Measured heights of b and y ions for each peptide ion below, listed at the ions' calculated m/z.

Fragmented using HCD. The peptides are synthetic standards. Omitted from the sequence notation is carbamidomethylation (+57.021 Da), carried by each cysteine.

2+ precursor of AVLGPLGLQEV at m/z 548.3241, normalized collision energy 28
118.086 73 y1
171.113 100 b2
247.129 35 y2
284.197 21 b3
341.218 23 b4
375.187 28 y3
438.271 36 b5
551.355 53 b6
608.377 39 b7
721.461 51 b8
755.430 39 y7
812.451 63 y8
849.519 57 b9
925.535 21 y9
978.562 50 b10

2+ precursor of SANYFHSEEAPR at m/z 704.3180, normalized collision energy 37
159.076 20 b2
175.119 13 y1
272.172 17 y2
273.119 42 b3
343.209 35 y3
413.196 32 y7(2+)
436.183 15 b4
472.251 20 y4
486.730 8 y8(2+)
601.294 18 y5
625.283 3 y10(2+)
688.326 92 y6
825.385 100 y7
972.453 62 y8
1135.517 21 y9
1249.560 11 y10

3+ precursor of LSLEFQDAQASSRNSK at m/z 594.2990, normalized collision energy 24
147.113 1 y1
201.123 24 b2
234.145 1 y2
314.207 2 b3
339.680 1 y6(2+)
348.188 1 y3
375.199 1 y7(2+)
439.228 1 y8(2+)
443.250 6 b4
474.746 5 y9(2+)
504.289 1 y4
532.260 8 y10(2+)
590.318 1 b5
591.321 1 y5
596.289 21 y11(2+)
669.823 83 y12(2+)
678.353 3 y6
718.377 1 b6
734.345 77 y13(2+)
749.390 3 y7
790.887 100 y14(2+)
817.892 1 b15(2+)
833.404 1 b7
834.403 84 y15(2+)
877.449 1 y8
948.486 2 y9
1063.513 2 y10
1191.571 1 y11

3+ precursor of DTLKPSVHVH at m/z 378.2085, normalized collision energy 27
156.077 83 y1
196.606 24 y3(2+)
217.082 24 b2
246.140 4 y4(2+)
255.145 23 y2
289.656 1 y5(2+)
330.166 2 b3
338.182 61 y6(2+)
392.204 39 y3
402.230 45 y7(2+)
439.740 3 b8(2+)
458.261 1 b4
458.772 12 y8(2+)
491.272 8 y4
509.296 10 y9(2+)
555.314 1 b5
578.305 14 y5
642.346 10 b6
675.357 100 y6
741.414 3 b7
803.452 2 y7

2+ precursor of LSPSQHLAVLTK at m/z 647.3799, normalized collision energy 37
147.113 70 y1
201.123 47 b2
248.160 100 y2
298.176 1 b3
361.245 43 y3
391.250 16 y7(2+)
417.727 3 b8(2+)
455.279 4 y8(2+)
460.313 19 y4
498.795 27 y9(2+)
531.350 44 y5
547.322 85 y10(2+)
590.838 16 y11(2+)
644.434 44 y6
650.326 12 b6
763.410 5 b7
781.493 52 y7
834.447 12 b8
909.552 12 y8
933.515 16 b9
996.584 23 y9
1046.599 1 b10
1093.636 17 y10
1180.668 2 y11

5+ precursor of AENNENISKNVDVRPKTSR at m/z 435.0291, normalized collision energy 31
175.119 4 y1
182.103 1 y3(2+)
201.087 11 b2
262.151 3 y2
281.843 12 y7(3+)
294.677 1 y5(2+)
315.130 2 b3
353.209 1 y9(3+)
363.199 4 y3
372.727 3 y6(2+)
422.262 100 y7(2+)
429.173 3 b4
433.921 2 y11(3+)
462.932 10 y12(3+)
479.775 24 y8(2+)
491.294 1 y4
500.627 3 y13(3+)
529.309 11 y9(2+)
538.641 3 y14(3+)
558.215 3 b5
581.655 2 y15(3+)
586.331 36 y10(2+)
588.346 8 y5
619.669 2 y16(3+)
650.378 6 y11(2+)
672.258 1 b6
693.894 22 y12(2+)
750.436 2 y13(2+)
807.458 1 y14(2+)
843.516 1 y7